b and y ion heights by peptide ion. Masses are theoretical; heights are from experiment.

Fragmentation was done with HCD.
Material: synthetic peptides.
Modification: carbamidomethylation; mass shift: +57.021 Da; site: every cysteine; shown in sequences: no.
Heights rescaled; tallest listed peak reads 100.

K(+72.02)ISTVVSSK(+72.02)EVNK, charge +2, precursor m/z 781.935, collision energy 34
m=147.11;h=6 (y(1)),
m=261.16;h=18 (y(2)),
m=314.21;h=43 (b(2)),
m=360.22;h=13 (y(3)),
m=401.24;h=27 (b(3)),
m=489.27;h=17 (y(4)),
m=502.29;h=5 (b(4)),
m=601.36;h=2 (b(5)),
m=689.38;h=11 (y(5)),
m=700.42;h=1 (b(6)),
m=776.41;h=19 (y(6)),
m=863.45;h=51 (y(7)),
m=962.52;h=57 (y(8)),
m=1061.58;h=20 (y(9)),
m=1162.63;h=21 (y(10)),
m=1249.66;h=100 (y(11)),
m=1362.75;h=9 (y(12))

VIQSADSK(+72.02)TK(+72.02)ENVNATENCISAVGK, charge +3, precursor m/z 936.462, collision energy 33
m=147.11;h=24 (y(1)),
m=204.13;h=100 (y(2)),
m=213.16;h=38 (b(2)),
m=303.20;h=36 (y(3)),
m=341.22;h=43 (b(3)),
m=374.24;h=28 (y(4)),
m=428.25;h=15 (b(4)),
m=461.27;h=70 (y(5)),
m=574.36;h=26 (y(6)),
m=614.31;h=15 (b(6)),
m=701.35;h=6 (b(7)),
m=772.89;h=8 (b(13)^2),
m=901.46;h=15 (b(8)),
m=1234.08;h=14 (y(22)^2),
m=1445.71;h=10 (b(12))

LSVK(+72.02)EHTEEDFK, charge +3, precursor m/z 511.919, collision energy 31
m=147.11;h=41 (y(1)),
m=201.12;h=29 (b(2)),
m=294.18;h=100 (y(2)),
m=300.19;h=9 (b(3)),
m=409.21;h=4 (y(3)),
m=517.72;h=2 (y(8)^2),
m=538.25;h=5 (y(4)),
m=563.27;h=1 (b(9)^2),
m=617.78;h=40 (y(9)^2),
m=620.79;h=1 (b(10)^2),
m=629.35;h=1 (b(5)),
m=667.32;h=46 (y(10)^2),
m=694.32;h=1 (b(11)^2),
m=710.83;h=68 (y(11)^2),
m=766.41;h=1 (b(6)),
m=768.34;h=11 (y(6)),
m=905.40;h=28 (y(7)),
m=1034.44;h=14 (y(8)),
m=1125.54;h=1 (b(9)),
m=1234.56;h=6 (y(9))

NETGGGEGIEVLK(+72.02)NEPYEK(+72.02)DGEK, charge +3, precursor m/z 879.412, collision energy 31
m=147.11;h=36 (y(1)),
m=167.09;h=2 (y(3)^2),
m=244.09;h=81 (b(2)),
m=276.16;h=6 (y(2)),
m=324.66;h=3 (y(5)^2),
m=333.18;h=42 (y(3)),
m=345.14;h=8 (b(3)),
m=402.16;h=4 (b(4)),
m=448.20;h=19 (y(4)),
m=459.18;h=1 (b(5)),
m=470.72;h=7 (y(7)^2),
m=516.20;h=20 (b(6)),
m=519.24;h=49 (y(8)^2),
m=645.25;h=3 (b(7)),
m=648.32;h=36 (y(5)),
m=702.27;h=7 (b(8)),
m=777.36;h=11 (y(6)),
m=800.38;h=17 (b(15)^2),
m=846.92;h=8 (y(13)^2),
m=911.44;h=3 (y(14)^2),
m=940.43;h=18 (y(7)),
m=944.40;h=28 (b(10)),
m=1037.48;h=100 (y(8)),
m=1043.46;h=14 (b(11)),
m=1156.55;h=15 (b(12)),
m=1166.52;h=5 (y(9)),
m=1245.56;h=2 (b(22)^2),
m=1261.59;h=12 (y(22)^2),
m=1280.56;h=23 (y(10)),
m=1480.68;h=11 (y(11)),
m=1593.76;h=3 (y(12))

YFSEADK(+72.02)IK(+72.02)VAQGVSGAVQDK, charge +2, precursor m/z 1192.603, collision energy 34
m=147.11;h=8 (y(1)),
m=262.14;h=17 (y(2)),
m=311.14;h=16 (b(2)),
m=390.20;h=30 (y(3)),
m=398.17;h=11 (b(3)),
m=489.27;h=26 (y(4)),
m=527.21;h=6 (b(4)),
m=560.30;h=11 (y(5)),
m=598.25;h=3 (b(5)),
m=617.33;h=36 (y(6)),
m=704.36;h=79 (y(7)),
m=713.28;h=9 (b(6)),
m=803.43;h=8 (y(8)),
m=860.45;h=55 (y(9)),
m=913.39;h=15 (b(7)),
m=988.51;h=21 (y(10)),
m=1026.48;h=7 (b(8)),
m=1059.54;h=100 (y(11)),
m=1158.61;h=51 (y(12)),
m=1226.59;h=5 (b(9)),
m=1358.73;h=64 (y(13)),
m=1471.81;h=21 (y(14)),
m=1671.93;h=5 (y(15)),
m=1786.95;h=4 (y(16))

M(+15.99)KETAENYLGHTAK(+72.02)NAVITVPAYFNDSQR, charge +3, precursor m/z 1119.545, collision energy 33
m=175.12;h=8 (y(1)),
m=276.14;h=8 (b(2)),
m=390.21;h=13 (y(3)),
m=405.18;h=6 (b(3)),
m=505.24;h=2 (y(4)),
m=506.23;h=2 (b(4)),
m=549.25;h=5 (y(9)^2),
m=619.28;h=3 (y(5)),
m=645.79;h=2 (b(11)^2),
m=696.32;h=2 (b(12)^2),
m=706.31;h=3 (b(6)),
m=766.35;h=6 (y(6)),
m=820.35;h=2 (b(7)),
m=831.89;h=4 (b(14)^2),
m=888.91;h=8 (b(15)^2),
m=924.43;h=16 (b(16)^2),
m=929.41;h=4 (y(7)),
m=973.97;h=8 (b(17)^2),
m=1000.45;h=5 (y(8)),
m=1030.51;h=4 (b(18)^2),
m=1096.50;h=2 (b(9)),
m=1097.50;h=100 (y(9)),
m=1102.56;h=3 (y(19)^2),
m=1196.57;h=13 (y(10)),
m=1297.62;h=29 (y(11)),
m=1410.70;h=21 (y(12)),
m=1509.77;h=7 (y(13)),
m=1580.81;h=4 (y(14)),
m=1694.85;h=3 (y(15)),
m=1894.97;h=2 (y(16))

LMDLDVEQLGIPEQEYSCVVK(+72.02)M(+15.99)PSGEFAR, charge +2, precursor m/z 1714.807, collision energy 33
m=175.12;h=20 (y(1)),
m=360.16;h=26 (b(3)),
m=393.22;h=17 (y(3)),
m=588.27;h=21 (b(5)),
m=687.34;h=12 (b(6)),
m=763.37;h=100 (y(7)),
m=910.41;h=20 (y(8))

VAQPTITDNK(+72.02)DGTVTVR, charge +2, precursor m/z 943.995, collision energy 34
m=171.11;h=32 (b(2)),
m=175.12;h=34 (y(1)),
m=274.19;h=6 (y(2)),
m=299.17;h=23 (b(3)),
m=375.24;h=22 (y(3)),
m=396.22;h=3 (b(4)),
m=474.30;h=9 (y(4)),
m=497.27;h=5 (b(5)),
m=575.35;h=6 (y(5)),
m=632.37;h=65 (y(6)),
m=747.40;h=23 (y(7)),
m=794.91;h=16 (y(14)^2),
m=947.52;h=21 (y(8)),
m=1061.56;h=43 (y(9)),
m=1176.59;h=39 (y(10)),
m=1277.63;h=100 (y(11)),
m=1390.72;h=27 (y(12)),
m=1491.76;h=16 (y(13)),
m=1588.82;h=68 (y(14))

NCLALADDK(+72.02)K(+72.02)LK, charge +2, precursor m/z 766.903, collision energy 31
m=147.11;h=24 (y(1)),
m=260.20;h=2 (y(2)),
m=275.08;h=1 (b(2)),
m=460.31;h=24 (y(3)),
m=481.26;h=2 (y(7)^2),
m=537.81;h=1 (y(8)^2),
m=637.31;h=1 (b(10)^2),
m=660.43;h=27 (y(4)),
m=758.35;h=1 (b(7)),
m=775.46;h=19 (y(5)),
m=890.48;h=53 (y(6)),
m=961.52;h=100 (y(7)),
m=1074.60;h=94 (y(8)),
m=1145.64;h=84 (y(9)),
m=1258.73;h=38 (y(10))

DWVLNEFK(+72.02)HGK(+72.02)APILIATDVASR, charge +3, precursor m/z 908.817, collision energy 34
m=175.12;h=7 (y(1)),
m=262.15;h=3 (y(2)),
m=302.11;h=100 (b(2)),
m=333.19;h=7 (y(3)),
m=401.18;h=33 (b(3)),
m=432.26;h=31 (y(4)),
m=514.27;h=5 (b(4)),
m=547.28;h=9 (y(5)),
m=578.34;h=2 (y(11)^2),
m=648.33;h=25 (y(6)),
m=719.37;h=66 (y(7)),
m=757.35;h=4 (b(6)),
m=810.96;h=9 (y(15)^2),
m=832.45;h=57 (y(8)),
m=833.91;h=1 (b(13)^2),
m=904.42;h=1 (b(7)),
m=911.02;h=3 (y(16)^2),
m=945.54;h=59 (y(9)),
m=984.55;h=3 (y(17)^2),
m=1049.07;h=4 (y(18)^2),
m=1058.62;h=11 (y(10)),
m=1104.54;h=2 (b(8)),
m=1106.09;h=12 (y(19)^2),
m=1155.67;h=86 (y(11)),
m=1162.63;h=13 (y(20)^2),
m=1212.17;h=6 (y(21)^2),
m=1226.71;h=28 (y(12)),
m=1241.59;h=5 (b(9)),
m=1298.62;h=7 (b(10)),
m=1426.83;h=6 (y(13)),
m=1483.85;h=23 (y(14)),
m=1498.73;h=13 (b(11)),
m=1569.77;h=19 (b(12)),
m=1620.91;h=11 (y(15)),
m=1779.91;h=1 (b(14)),
m=1892.99;h=2 (b(15))

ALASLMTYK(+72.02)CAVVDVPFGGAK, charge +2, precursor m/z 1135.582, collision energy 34
m=147.11;h=19 (y(1)),
m=185.13;h=14 (b(2)),
m=218.15;h=9 (y(2)),
m=256.17;h=12 (b(3)),
m=332.19;h=14 (y(4)),
m=343.20;h=7 (b(4)),
m=456.28;h=6 (b(5)),
m=479.26;h=8 (y(5)),
m=576.31;h=100 (y(6)),
m=675.38;h=28 (y(7)),
m=790.41;h=9 (y(8)),
m=889.48;h=14 (y(9)),
m=988.55;h=8 (y(10)),
m=1059.58;h=11 (y(11))

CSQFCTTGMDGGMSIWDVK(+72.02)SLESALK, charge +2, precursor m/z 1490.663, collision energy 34
m=147.11;h=33 (y(1)),
m=260.20;h=31 (y(2)),
m=331.23;h=24 (y(3)),
m=418.27;h=82 (y(4)),
m=547.31;h=59 (y(5)),
m=660.39;h=39 (y(6)),
m=747.42;h=100 (y(7)),
m=947.54;h=94 (y(8)),
m=1046.61;h=51 (y(9)),
m=1161.64;h=46 (y(10)),
m=1347.72;h=65 (y(11)),
m=1547.83;h=25 (y(13)),
m=1735.89;h=11 (y(15)),
m=1792.91;h=12 (y(16)),
m=1907.94;h=12 (y(17))

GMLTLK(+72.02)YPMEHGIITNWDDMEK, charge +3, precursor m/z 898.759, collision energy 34
m=147.11;h=100 (y(1)),
m=276.16;h=64 (y(2)),
m=407.20;h=76 (y(3)),
m=522.22;h=75 (y(4)),
m=637.25;h=21 (y(5)),
m=729.84;h=9 (y(12)^2),
m=823.33;h=22 (y(6)),
m=937.37;h=9 (y(7)),
m=1038.42;h=21 (y(8)),
m=1090.00;h=6 (y(17)^2),
m=1146.54;h=86 (y(18)^2),
m=1197.06;h=4 (y(19)^2),
m=1253.60;h=14 (y(20)^2),
m=1264.59;h=32 (y(10)),
m=1458.67;h=14 (y(12))